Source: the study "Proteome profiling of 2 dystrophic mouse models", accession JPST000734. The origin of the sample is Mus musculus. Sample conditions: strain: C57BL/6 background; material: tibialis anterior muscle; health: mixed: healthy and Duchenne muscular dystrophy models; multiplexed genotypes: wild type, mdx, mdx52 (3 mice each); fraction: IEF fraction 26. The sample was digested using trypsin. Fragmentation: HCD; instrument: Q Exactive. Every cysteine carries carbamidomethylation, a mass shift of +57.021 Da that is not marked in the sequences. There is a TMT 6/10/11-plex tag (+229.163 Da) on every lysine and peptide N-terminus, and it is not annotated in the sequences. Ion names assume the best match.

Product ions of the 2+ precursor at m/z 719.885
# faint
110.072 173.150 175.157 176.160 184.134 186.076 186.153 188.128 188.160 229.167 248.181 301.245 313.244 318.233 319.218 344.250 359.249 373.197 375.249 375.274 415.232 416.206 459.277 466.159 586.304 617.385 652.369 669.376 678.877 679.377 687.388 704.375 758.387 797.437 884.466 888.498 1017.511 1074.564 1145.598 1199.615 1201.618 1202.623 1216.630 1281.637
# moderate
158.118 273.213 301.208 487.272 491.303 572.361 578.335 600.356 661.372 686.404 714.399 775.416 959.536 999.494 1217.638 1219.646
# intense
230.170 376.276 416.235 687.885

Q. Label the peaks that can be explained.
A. 376.28 is y1 +K; 491.30 is y2 +D; 578.34 is y3 +S; 301.21 is b1 +A; 416.24 is b2 +N[Deamidated]; 487.27 is b3 +A; 600.36 is b4 +I; 714.40 is b5 +N; 359.25 is y1-NH3; 661.37 is y4-CH4SO; 775.42 is y5-CH4SO; 888.50 is y6-CH4SO; 959.54 is y7-CH4SO; 1074.56 is y8-CH4SO; 797.44 is b6-CH4SO; 884.47 is b7-CH4SO; 999.49 is b8-CH4SO; 273.21 is a1; 459.28 is a3; 572.36 is a4; 686.40 is a5; 687.89 is precursor-CH4SO++; 230.17 is whole tag

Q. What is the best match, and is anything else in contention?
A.
- AN[Deamidated]AINM[Oxidation]SDK 99%

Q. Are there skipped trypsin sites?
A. Zero.